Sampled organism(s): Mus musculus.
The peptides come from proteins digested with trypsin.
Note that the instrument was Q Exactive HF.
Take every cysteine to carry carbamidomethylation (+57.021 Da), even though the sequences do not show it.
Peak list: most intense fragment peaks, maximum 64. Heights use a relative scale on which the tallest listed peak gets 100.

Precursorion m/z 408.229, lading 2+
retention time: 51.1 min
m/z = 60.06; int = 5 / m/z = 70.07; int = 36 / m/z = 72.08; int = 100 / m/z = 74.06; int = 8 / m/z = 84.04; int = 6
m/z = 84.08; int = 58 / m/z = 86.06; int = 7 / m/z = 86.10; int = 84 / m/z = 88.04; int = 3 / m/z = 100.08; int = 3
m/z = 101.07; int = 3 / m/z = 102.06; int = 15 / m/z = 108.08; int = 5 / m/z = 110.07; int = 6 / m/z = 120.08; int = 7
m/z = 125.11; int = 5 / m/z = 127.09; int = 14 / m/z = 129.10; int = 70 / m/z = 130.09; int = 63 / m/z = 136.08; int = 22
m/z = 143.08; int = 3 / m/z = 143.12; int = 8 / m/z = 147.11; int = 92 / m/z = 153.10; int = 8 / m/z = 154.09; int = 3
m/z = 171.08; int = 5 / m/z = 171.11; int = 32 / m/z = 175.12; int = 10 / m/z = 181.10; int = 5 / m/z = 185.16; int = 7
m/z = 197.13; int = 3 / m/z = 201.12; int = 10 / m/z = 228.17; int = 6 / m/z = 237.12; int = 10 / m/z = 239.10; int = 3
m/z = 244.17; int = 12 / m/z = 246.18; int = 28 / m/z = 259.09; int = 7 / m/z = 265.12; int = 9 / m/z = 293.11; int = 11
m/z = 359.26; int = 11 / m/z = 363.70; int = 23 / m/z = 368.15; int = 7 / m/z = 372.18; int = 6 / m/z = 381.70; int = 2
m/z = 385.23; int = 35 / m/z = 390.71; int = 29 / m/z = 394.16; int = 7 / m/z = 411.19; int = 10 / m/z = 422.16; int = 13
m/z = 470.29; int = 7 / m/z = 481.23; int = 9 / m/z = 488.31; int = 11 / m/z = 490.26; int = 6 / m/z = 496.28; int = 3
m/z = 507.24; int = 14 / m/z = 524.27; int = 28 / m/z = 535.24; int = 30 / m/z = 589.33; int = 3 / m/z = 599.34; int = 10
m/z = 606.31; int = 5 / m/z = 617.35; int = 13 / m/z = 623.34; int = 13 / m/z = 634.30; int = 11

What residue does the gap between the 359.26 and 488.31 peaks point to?
For a gap of 129.05, the match is glutamate (E), with residue mass 129.04.

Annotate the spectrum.
147.11 = y1 +K; 359.26 = y3 +VL; 488.31 = y4 +E; 617.35 = y5 +E; 129.10 = y1-H2O; 130.09 = y1-NH3; 470.29 = y4-H2O; 599.34 = y5-H2O; 181.10 = b2-H2O; 74.06 = a1; 171.11 = a2; 259.09 = internal-EE; 70.07 = Imm-P; 72.08 = Imm-V; 84.04 = Imm-E-H2O; 84.08 = Imm-K-NH3; 86.10 = Imm-L/I; 102.06 = Imm-E

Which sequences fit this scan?
TPEEVLK
Match probability: 90%
Other candidates: TPEELVK, probability 10%
These differ by one swap of neighbours.

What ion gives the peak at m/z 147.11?
The m/z 147.11 peak is y1, meaning the last residue (K), charge 1+.

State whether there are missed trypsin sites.
It has none.